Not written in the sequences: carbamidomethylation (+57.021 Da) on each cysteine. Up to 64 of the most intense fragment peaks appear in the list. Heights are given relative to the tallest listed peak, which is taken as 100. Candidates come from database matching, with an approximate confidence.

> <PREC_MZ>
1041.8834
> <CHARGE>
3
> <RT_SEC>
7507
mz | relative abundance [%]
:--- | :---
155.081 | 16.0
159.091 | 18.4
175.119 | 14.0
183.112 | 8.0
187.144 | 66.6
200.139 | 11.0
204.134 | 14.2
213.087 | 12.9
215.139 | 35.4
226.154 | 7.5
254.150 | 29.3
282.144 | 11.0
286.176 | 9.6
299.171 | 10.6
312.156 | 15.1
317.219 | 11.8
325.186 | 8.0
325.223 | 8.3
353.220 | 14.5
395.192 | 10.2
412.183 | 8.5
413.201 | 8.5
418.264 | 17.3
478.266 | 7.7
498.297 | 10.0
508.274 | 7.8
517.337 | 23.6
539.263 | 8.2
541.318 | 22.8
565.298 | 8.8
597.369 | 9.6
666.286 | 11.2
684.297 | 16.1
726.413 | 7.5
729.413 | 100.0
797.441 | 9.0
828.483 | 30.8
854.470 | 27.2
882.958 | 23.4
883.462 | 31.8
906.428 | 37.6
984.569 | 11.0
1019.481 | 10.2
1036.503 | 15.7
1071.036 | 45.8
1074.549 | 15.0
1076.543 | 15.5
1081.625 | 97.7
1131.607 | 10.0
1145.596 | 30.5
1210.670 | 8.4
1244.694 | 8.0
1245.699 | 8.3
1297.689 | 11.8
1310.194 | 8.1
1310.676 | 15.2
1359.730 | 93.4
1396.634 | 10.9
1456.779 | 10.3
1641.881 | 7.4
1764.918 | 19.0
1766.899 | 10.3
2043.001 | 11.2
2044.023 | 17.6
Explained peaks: 204.134 (y2) | 317.219 (y3) | 418.264 (y4) | 517.337 (y5) | 729.413 (y7) | 828.483 (y8) | 984.569 (y10) | 1081.625 (y11) | 541.318 (y11^2+) | 1210.670 (y12) | 1297.689 (y13) | 1764.918 (y17) | 882.958 (y17^2+) | 215.139 (b2) | 286.176 (b3) | 1131.607 (b11) | 1244.694 (b12) | 1359.730 (b13) | 1456.779 (b14) | 2043.001 (b19) | 325.186 (b4-18) | 187.144 (a2) | 155.081 (internal PG) | 213.087 (internal DP) | 254.150 (internal PGV) | 282.144 (internal PPS) | 312.156 (internal VPD) | 353.220 (internal PGVV) | 413.201 (internal PDVT) | 565.298 (internal PGVVPD) | 684.297 (internal PPSWSE) | 159.091 (W immonium) | 883.462 (y17^2+ iso1) | 1245.699 (b12 iso1)
Peptide: TLAGYGAEVLRIDPPSWSEPGVVPDVTLGK, very high
Modified residues: none
Monoisotopic mass: 3122.6288 Da
Explained intensity: 67%
Bonds covered: 16 of 29
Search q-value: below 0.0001
Protein: CaiB/BaiF family protein (SPO0264, Q5LX44)
Protein positions: 210-239
Taxon: Ruegeria pomeroyi
Stretches of unproven order: T1-L2, G4-R11, P15-W17, G21-V22, P24-D25, G29-K30

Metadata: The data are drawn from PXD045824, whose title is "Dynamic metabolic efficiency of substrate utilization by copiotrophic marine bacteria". The study covers Alteromonas macleodii and Ruegeria pomeroyi DSS-3. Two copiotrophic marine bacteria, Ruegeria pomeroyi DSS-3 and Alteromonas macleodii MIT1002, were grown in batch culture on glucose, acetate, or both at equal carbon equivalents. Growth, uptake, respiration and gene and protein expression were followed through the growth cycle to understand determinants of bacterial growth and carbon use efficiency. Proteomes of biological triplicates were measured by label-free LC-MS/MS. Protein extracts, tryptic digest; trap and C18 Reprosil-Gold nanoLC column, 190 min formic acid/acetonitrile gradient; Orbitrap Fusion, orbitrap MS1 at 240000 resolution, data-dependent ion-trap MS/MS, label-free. Protease: trypsin. Instrument: Orbitrap Fusion.